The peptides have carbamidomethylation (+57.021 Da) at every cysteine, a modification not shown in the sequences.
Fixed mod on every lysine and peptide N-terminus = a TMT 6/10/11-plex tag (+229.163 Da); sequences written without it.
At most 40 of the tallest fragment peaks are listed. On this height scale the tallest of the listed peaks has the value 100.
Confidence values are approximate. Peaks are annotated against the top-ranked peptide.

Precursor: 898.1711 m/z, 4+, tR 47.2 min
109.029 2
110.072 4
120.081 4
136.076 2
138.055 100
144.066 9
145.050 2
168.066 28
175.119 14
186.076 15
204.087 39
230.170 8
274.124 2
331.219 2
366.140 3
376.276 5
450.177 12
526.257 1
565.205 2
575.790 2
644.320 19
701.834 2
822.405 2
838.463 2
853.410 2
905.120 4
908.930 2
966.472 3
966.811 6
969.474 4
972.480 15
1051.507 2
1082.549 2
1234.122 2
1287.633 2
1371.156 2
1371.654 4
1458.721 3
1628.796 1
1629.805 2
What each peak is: none made
First choice: none found
Neutral mass: 3588.655 Da

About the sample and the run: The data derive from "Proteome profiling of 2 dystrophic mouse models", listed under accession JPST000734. The sample under study is from Mus musculus. Conditions of this sample: strain: C57BL/6 background; material: tibialis anterior muscle; health: mixed: healthy and Duchenne muscular dystrophy models; time: 16 weeks of age; multiplexed genotypes: wild type, mdx, mdx52 (3 mice each); fraction: IEF fraction 65. The proteins had been digested by trypsin. How were the spectra acquired? On Q Exactive, using HCD.